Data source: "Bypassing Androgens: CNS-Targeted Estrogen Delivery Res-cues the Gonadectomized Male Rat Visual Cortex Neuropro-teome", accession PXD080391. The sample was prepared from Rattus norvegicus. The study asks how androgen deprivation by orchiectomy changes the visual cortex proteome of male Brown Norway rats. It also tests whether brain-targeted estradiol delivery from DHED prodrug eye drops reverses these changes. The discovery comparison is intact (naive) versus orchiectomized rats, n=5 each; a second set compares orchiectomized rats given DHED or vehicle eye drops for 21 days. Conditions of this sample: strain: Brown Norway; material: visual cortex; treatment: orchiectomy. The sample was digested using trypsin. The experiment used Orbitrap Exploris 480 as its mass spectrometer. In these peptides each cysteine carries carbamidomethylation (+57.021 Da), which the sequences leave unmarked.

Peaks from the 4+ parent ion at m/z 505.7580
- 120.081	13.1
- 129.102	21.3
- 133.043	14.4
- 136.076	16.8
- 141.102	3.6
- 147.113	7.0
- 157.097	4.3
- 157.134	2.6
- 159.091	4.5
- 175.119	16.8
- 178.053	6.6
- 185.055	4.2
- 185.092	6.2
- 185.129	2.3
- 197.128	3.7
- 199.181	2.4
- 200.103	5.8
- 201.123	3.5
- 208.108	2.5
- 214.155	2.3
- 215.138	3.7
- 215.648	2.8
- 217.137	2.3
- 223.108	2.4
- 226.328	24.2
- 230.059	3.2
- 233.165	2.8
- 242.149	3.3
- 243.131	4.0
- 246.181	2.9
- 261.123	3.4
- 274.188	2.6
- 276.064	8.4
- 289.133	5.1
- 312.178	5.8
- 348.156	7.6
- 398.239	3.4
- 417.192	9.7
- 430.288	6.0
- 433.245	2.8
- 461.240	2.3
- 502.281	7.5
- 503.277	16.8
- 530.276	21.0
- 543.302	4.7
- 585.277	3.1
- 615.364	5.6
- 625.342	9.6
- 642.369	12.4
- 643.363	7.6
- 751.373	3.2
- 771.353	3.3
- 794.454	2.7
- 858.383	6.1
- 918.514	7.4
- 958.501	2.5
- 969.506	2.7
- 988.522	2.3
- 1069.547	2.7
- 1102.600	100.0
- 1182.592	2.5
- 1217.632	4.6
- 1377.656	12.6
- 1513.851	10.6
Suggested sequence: CKQLICDPSYIPDRVR
Reliability: very high, 99%
Modifications: only the fixed ones | Elemental formula: C86H142N26O26S2 | Calculated monoisotopic mass: 2019.0030 Da | Matched intensity: 61% | From protein: Rab GDP dissociation inhibitor alpha (Gdi1, P50398) | Position in protein: 277-292 | Protein's organism: Rattus norvegicus | Precursor neutral mass: 2019.003 Da | Order taken from the database: C1-K2, Y10-I11, P12-D13
Explained peaks:
m/z 175.12: y1 +R
m/z 274.19: y2 +V
m/z 430.29: y3 +R
m/z 215.65: y3++
m/z 642.37: y5 +PD
m/z 918.51: y7 +YI
m/z 503.28: y8++ +S
m/z 1102.60: y9 +P
m/z 1217.63: y10 +D
m/z 1377.66: y11 +C
m/z 289.13: b2 +CK
m/z 417.19: b3 +Q
m/z 530.28: b4 +L
m/z 643.36: b5 +I
m/z 988.52: y8-NH3
m/z 133.04: a1
m/z 502.28: a4
m/z 615.36: a5
m/z 157.10: PS-CO internal
m/z 185.09: PS internal
m/z 214.16: QL-CO internal
m/z 242.15: QL internal
m/z 276.06: CD internal
m/z 348.16: PSY internal
m/z 461.24: PSYI internal
m/z 136.08: immonium Y